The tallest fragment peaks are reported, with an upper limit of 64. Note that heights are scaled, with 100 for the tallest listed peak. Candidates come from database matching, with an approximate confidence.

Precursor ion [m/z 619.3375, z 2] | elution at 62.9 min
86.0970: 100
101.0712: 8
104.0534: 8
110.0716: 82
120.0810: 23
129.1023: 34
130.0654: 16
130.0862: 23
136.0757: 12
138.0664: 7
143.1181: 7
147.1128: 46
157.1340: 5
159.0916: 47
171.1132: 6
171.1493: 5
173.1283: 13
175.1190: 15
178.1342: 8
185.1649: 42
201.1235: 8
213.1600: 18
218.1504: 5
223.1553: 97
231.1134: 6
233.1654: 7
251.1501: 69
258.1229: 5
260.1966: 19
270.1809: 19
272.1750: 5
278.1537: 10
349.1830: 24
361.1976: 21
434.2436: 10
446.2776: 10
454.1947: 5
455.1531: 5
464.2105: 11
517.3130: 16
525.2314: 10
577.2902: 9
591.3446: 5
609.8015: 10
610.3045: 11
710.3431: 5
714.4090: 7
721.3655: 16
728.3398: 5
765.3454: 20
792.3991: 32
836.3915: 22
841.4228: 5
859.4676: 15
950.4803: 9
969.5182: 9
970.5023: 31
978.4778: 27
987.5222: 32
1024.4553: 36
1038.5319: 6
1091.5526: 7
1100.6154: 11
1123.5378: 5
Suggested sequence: HIQGGLDAWIK
How sure: 0.99
Mods: none
Share of listed intensity explained: 64%
Backbone bonds with an ion: 7 of 10
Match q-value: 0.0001
Fragment annotation:
  147.1128 y1
  260.1966 y2
  446.2776 y3
  517.3130 y4
  859.4676 y8
  987.5222 y9
  1100.6154 y10
  251.1501 b2
  721.3655 b7
  792.3991 b8
  978.4778 b9
  1091.5526 b10
  129.1023 y1-H2O
  130.0862 y1-NH3
  969.5182 y9-H2O
  970.5023 y9-NH3
  361.1976 b3-H2O
  223.1553 a2
  950.4803 a9
  143.1181 internal GL-CO
  171.1132 internal GL
  258.1229 internal AW
  86.0970 imm(L/I)
  101.0712 imm(Q)
  110.0716 imm(H)
  159.0916 imm(W)
Further peaks fit a co-eluting peptide: IVGMAGMLDSSR, 2+, precursor 618.81. Ions: y1 175.1190, b2 213.1600, b3 270.1809, y3 349.1830, y4 464.2105, y5 577.2902, y8 836.3915, y10 1024.4553

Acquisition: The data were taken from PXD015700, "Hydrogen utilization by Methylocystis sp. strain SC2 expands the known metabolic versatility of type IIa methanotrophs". The sample derives from Methylocystis hydrogenophila. Sample details: strain: SC2; material: cells. Peptides were produced with trypsin as the protease. Note that the instrument was Q Exactive.